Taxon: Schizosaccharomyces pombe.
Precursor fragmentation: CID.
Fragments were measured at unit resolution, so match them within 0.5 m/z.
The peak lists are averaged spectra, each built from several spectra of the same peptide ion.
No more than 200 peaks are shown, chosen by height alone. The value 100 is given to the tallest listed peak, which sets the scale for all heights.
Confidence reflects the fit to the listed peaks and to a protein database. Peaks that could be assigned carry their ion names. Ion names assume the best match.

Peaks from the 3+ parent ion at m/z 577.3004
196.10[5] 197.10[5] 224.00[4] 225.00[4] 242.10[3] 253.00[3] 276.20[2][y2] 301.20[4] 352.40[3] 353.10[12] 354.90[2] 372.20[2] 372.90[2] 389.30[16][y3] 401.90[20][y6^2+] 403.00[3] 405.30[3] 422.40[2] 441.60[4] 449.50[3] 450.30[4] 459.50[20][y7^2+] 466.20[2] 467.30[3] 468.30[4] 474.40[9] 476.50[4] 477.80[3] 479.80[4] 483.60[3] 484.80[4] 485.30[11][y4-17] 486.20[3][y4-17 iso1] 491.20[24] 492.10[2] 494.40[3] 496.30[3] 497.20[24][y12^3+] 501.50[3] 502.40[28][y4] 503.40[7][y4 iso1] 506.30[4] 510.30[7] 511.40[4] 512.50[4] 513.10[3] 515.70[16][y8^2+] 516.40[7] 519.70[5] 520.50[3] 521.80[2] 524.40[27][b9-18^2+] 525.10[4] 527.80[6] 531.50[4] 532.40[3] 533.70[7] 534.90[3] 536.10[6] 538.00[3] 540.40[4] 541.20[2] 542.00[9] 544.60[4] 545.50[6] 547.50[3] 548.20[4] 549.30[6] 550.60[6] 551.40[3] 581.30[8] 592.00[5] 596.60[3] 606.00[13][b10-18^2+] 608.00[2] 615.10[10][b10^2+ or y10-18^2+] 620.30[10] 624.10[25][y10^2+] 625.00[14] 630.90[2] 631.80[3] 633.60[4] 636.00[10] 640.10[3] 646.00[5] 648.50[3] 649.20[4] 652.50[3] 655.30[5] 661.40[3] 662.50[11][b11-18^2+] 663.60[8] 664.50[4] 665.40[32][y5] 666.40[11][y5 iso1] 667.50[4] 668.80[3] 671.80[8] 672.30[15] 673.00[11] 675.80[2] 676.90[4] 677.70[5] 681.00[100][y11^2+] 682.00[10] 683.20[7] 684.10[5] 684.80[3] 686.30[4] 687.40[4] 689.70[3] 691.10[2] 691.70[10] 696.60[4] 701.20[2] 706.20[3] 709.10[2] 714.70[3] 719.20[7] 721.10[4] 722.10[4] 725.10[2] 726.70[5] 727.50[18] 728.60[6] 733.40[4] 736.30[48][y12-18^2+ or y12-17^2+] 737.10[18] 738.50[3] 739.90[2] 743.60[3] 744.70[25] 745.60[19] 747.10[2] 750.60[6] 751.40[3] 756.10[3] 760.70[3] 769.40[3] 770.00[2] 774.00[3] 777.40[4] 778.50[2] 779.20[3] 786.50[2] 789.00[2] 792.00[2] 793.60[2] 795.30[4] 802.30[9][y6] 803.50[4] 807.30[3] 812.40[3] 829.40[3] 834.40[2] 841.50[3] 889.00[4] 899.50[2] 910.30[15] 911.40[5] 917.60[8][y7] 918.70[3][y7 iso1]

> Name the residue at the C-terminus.
R = arginine.

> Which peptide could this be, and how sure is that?
QIQNDTLDHYLLTR
Conf.: near certain, 99%